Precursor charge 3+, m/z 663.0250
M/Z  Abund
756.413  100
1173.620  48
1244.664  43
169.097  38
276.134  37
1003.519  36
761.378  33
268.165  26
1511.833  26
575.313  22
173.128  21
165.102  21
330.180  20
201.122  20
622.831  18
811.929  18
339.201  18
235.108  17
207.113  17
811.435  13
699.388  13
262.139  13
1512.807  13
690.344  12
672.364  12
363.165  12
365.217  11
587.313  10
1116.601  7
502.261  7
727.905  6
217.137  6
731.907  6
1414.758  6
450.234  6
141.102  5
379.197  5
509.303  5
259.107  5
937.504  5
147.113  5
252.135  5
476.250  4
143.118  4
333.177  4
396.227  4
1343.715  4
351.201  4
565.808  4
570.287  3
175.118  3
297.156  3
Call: ISFQPAVAGIK(gg)ADK(gg)ADK
Probability: 0.80
Close rivals: other, probability 0.20
Peaks accounted for:
y1 147.113
y2 262.139
y3 333.177
y4 575.313
y5 690.344
y6 761.378
y7 1003.519
y7^2 502.261
y8 1116.601
y9 1173.620
y9^2 587.313
y10 1244.664
y10^2 622.831
y11 1343.715
y11^2 672.364
y12 1414.758
y13 1511.833
y13^2 756.413
y16^2 937.504
b2 201.122
b4 476.250
y14-18^2 811.435
y14-17^2 811.929
b3-18 330.180
a2 173.128
int. PA-28 141.102
int. PA 169.097
int. SF-28 207.113
int. SF 235.108
int. PAV 268.165
int. FQ 276.134
int. QPA 297.156
int. PAVA 339.201
int. SFQ 363.165
int. QPAV 396.227
int. PAVAGI 509.303

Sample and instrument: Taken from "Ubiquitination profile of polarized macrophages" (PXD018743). The sample was obtained from Mus musculus. The study profiles protein ubiquitination in mouse macrophages polarized by different stimuli. Macrophages treated with PBS (control), LPS (pro-inflammatory) or IL-4 (alternative stimulation) were subjected to ubiquitin-remnant (K-ε-GG) peptide enrichment and label-free LC-MS/MS, one run per condition. Conditions of this sample: material: macrophages; treatment: interleukin-4; extract: K-ε-GG ubiquitin remnant peptide enrichment. Proteins were subjected to digestion with trypsin. Setup: Q Exactive, HCD.